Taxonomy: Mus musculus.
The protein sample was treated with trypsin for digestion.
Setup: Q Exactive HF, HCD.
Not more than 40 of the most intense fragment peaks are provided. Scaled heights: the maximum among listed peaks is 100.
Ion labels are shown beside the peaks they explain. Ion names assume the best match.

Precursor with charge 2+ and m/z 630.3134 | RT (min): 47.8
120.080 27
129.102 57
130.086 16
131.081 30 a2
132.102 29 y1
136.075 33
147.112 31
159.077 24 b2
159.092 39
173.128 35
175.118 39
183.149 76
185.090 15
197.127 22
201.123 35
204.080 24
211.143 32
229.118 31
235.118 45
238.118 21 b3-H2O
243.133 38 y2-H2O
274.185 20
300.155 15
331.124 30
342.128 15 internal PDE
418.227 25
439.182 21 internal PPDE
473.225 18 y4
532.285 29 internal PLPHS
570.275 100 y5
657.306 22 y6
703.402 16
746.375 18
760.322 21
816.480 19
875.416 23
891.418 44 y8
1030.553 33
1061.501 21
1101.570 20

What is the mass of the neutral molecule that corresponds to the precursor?
Applying (m/z − 1.00728) × 2 yields 1258.612 Da.

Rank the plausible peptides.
{"ASPLPHSPPDEL": "99%"}

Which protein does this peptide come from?
Protein canopy homolog 3 (Cnpy3, Q9DAU1), residues 265 to 276.

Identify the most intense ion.
At m/z 570.275 the ion is y5, which denotes the last 5 residues (PPDEL), charge 1+.

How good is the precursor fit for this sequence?
The mass error is -5.6 ppm, as the calculated m/z is 630.3170.

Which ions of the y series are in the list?
y1, y4, y5, y6 and y8.